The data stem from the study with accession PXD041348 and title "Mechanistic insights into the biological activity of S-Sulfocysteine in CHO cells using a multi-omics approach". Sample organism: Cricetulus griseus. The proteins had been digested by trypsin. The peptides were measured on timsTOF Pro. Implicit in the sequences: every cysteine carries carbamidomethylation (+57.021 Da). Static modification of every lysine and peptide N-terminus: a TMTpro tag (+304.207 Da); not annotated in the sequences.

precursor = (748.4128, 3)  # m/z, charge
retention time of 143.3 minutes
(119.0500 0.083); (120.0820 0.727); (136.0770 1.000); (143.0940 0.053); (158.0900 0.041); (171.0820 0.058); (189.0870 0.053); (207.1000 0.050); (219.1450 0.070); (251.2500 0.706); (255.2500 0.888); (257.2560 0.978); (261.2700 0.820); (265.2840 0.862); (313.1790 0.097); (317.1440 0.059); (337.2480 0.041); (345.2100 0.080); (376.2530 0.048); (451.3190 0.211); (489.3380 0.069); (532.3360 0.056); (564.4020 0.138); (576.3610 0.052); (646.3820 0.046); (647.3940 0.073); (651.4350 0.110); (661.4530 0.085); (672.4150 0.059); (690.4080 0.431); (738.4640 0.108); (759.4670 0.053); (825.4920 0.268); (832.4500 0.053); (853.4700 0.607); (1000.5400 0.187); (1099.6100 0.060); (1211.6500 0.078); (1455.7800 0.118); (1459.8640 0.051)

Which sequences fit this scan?
AISNYFVSTMSSSIK - 0.99

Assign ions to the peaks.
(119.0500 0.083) n/a; (120.0820 0.727) immonium F; (136.0770 1.000) immonium Y; (143.0940 0.053) n/a; (158.0900 0.041) n/a; (171.0820 0.058) n/a; (189.0870 0.053) internal-ST; (207.1000 0.050) n/a; (219.1450 0.070) n/a; (251.2500 0.706) n/a; (255.2500 0.888) n/a; (257.2560 0.978) n/a; (261.2700 0.820) n/a; (265.2840 0.862) n/a; (313.1790 0.097) n/a; (317.1440 0.059) n/a; (337.2480 0.041) n/a; (345.2100 0.080) n/a; (376.2530 0.048) b1; (451.3190 0.211) y1; (489.3380 0.069) b2; (532.3360 0.056) n/a; (564.4020 0.138) y2; (576.3610 0.052) b3; (646.3820 0.046) n/a; (647.3940 0.073) n/a; (651.4350 0.110) y3; (661.4530 0.085) n/a; (672.4150 0.059) n/a; (690.4080 0.431) b4; (738.4640 0.108) y4; (759.4670 0.053) n/a; (825.4920 0.268) y5; (832.4500 0.053) n/a; (853.4700 0.607) b5; (1000.5400 0.187) b6; (1099.6100 0.060) b7; (1211.6500 0.078) n/a; (1455.7800 0.118) n/a; (1459.8640 0.051) n/a

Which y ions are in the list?
y1, y2, y3, y4 and y5.

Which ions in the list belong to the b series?
b1, b2, b3, b4, b5, b6 and b7.

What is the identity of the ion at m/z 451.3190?
m/z 451.3190 is labelled y1, which refers to the last residue (K), charge 1+.

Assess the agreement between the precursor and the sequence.
m/z calculated: 748.4128. Resulting error: +0.1 ppm.